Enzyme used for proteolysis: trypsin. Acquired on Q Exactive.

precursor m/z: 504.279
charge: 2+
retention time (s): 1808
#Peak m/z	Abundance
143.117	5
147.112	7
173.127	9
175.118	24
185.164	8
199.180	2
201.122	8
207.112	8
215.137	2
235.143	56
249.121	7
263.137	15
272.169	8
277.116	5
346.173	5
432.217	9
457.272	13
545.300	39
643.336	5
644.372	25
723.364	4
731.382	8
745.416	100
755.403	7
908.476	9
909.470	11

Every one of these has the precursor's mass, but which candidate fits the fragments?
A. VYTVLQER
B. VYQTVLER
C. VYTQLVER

A, i.e. VYTVLQER. Count the b and y ions that match: 7 for A, 4 for B and 5 for C.

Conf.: 99%
Marked peaks: {"y6": 745.416, "a2": 235.143, "y4": 545.300, "y5": 644.372, "y1": 175.118, "b2": 263.137, "y7": 908.476, "y3": 432.217, "internal TV-CO": 173.127, "internal TV": 201.122, "b3-H2O": 346.173}